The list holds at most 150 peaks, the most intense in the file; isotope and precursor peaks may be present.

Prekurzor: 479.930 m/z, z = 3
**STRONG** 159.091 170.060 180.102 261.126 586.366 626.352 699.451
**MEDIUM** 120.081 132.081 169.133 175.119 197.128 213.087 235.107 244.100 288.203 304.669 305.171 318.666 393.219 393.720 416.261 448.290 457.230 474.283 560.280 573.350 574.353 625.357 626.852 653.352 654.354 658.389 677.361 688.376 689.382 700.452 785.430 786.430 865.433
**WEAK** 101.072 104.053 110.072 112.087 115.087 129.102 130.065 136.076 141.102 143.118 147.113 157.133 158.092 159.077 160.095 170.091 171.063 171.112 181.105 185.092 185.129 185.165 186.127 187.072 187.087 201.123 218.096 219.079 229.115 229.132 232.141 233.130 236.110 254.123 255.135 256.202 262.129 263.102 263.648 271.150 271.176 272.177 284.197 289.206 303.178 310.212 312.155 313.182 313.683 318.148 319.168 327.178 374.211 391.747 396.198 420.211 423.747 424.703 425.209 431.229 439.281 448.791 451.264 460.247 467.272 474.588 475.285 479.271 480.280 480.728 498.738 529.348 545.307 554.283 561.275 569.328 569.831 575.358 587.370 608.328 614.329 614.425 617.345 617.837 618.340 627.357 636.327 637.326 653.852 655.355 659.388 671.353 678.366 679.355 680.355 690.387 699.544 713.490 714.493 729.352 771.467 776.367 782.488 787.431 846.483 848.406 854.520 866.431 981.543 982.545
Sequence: WNRPVPDVWLR (0.99)
Modified residues: none | Monoisotopic mass: 1436.7677 Da | Intensity explained: 40% | Bonds covered: 10 of 10 | Precursor neutral mass: 1436.768 Da
Assigned peaks:
y10^2	626.352
immonium W	159.091
y3	474.283
y6	785.430
y4	573.350
y10^2 13C	626.852
y5	688.376
y1	175.119
b5	653.352
y6^2	393.219
a5	625.357
y6 13C	786.430
b5 13C	654.354
y2	288.203
b7	865.433
y4 13C	574.353
b5-NH3^2	318.666
y5 13C	689.382
b3	457.230
y6^2 13C	393.720
y10^2 13C2	627.357
y3 13C	475.285
b5-NH3	636.327
b7 13C	866.431
y10-NH3^2	617.837
b5-NH3^2 13C	319.168
b7-NH3^2	424.703
y2-NH3	271.176
y8	981.543
b7-NH3	848.406
int(VPD)	312.155
int(NRPV)	467.272
y3-NH3^2	229.132
b7-NH3^2 13C	425.209
y9^2 13C	569.831
y9^2	569.328
y10-NH3^2 13C	618.340
y10-H2O^2	617.345
b5-NH3 13C	637.326
b5^2	327.178
y6 13C2	787.431
immonium W 13C	160.095
b4	554.283
y8 13C	982.545
b5 13C2	655.355
y2 13C	289.206
y5-NH3	671.353
y4 13C2	575.358
y5 13C2	690.387
b3^2	229.115
immonium R-NH3	112.087
y1-NH3	158.092

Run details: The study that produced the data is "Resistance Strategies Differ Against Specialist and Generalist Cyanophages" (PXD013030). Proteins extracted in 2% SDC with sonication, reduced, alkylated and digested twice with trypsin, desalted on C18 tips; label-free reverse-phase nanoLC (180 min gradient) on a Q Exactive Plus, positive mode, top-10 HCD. Digest: trypsin. Method used for fragmentation: HCD.